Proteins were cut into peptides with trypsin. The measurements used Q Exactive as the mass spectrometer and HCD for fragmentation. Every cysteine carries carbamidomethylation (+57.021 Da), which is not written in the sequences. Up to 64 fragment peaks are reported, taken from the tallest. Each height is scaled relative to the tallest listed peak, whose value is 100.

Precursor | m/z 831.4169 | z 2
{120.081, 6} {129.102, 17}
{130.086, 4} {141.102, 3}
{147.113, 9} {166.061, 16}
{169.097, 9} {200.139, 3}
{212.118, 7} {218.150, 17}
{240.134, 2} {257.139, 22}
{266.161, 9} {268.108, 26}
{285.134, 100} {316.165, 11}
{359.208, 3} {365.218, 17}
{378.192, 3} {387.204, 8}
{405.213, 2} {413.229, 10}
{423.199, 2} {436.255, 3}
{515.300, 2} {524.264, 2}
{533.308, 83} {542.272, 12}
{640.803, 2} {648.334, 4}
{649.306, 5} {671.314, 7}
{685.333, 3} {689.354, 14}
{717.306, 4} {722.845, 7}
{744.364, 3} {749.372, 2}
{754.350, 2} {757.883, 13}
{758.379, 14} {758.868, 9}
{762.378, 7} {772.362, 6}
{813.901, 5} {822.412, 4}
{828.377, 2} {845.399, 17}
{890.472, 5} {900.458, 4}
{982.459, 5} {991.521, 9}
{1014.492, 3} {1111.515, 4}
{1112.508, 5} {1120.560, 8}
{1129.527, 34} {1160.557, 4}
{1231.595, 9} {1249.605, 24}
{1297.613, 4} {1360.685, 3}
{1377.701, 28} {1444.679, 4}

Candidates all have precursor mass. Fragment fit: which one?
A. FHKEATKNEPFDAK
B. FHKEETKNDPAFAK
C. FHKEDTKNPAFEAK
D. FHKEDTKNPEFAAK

Pick B, FHKEETKNDPAFAK. Ion matches (b and y): 13 for A, 26 for B, 13 for C and 14 for D.

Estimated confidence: almost certain, 99%
Peaks accounted for: 285.134 [b2], 533.308 [y5], 1129.527 [b9], 1377.701 [y12], 1249.605 [y11], 257.139 [a2], 365.218 [y3], 218.150 [y2], 129.102 [y1-H2O], 758.379 [y13^2+ iso1], 689.354 [y12^2+], 757.883 [y13^2+], 542.272 [b4], 316.165 [internal-PAF], 413.229 [b3], 991.521 [y9], 266.161 [internal-HK], 169.097 [internal-PA], 1231.595 [y11-H2O], 147.113 [y1], 1120.560 [y10], 387.204 [internal-PAFA], 671.314 [b5], 762.378 [y7], 722.845 [b12^2+], 772.362 [b6], 120.081 [immonium F], 890.472 [y8], 649.306 [b11^2+], 1112.508 [b9-NH3], 822.412 [precursor-H2O^2+], 1297.613 [b11], 900.458 [b7], 1111.515 [b9-H2O], 130.086 [y1-NH3], 648.334 [y6], 1444.679 [b12], 436.255 [y4], 744.364 [y7-H2O], 141.102 [internal-PA-CO], 200.139 [y2-H2O], 1360.685 [y12-NH3], 1014.492 [b8], 524.264 [b4-H2O], 640.803 [b11-NH3^2+], 754.350 [b6-H2O]